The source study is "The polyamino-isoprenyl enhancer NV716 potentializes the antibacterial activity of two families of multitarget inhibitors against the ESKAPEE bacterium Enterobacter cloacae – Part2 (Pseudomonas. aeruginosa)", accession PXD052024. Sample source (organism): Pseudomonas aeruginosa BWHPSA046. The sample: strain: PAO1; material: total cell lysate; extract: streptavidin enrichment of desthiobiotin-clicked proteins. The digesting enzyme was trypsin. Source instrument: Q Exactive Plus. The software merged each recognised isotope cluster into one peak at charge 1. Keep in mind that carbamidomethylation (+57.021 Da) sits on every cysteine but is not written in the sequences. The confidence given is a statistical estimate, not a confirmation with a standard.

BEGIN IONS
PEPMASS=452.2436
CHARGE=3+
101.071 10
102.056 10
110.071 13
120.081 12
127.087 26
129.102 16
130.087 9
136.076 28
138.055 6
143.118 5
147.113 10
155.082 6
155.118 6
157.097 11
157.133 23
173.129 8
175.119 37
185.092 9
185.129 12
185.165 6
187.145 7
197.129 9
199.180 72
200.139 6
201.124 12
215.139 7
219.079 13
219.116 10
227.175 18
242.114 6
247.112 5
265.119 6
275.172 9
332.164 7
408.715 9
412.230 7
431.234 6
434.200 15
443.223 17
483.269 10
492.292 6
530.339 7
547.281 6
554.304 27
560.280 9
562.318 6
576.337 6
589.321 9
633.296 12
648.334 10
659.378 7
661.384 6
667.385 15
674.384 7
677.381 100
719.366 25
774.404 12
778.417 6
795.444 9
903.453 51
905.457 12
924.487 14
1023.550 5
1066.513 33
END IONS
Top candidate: LAM[+15.9949]VEQLAAHGAK
Chance of being right: 0.99
Precursor error: +1.1 ppm
Cleavages seen: 10 of 12
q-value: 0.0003
Organism: Pseudomonas aeruginosa
Precursor neutral mass: 1353.709 Da
Assigned peaks:
101.071,immonium Q
102.056,immonium E
110.071,immonium H
129.102,y1-18
130.087,y1-17
147.113,y1
157.133,a2
185.129,b2
200.139,y2-18
201.124,y2-17
275.172,y3
332.164,b3
412.230,y4
431.234,b4
483.269,y5
554.304,y6
560.280,b5
667.385,y7
778.417,y8-17
795.444,y8
924.487,y9
1023.550,y10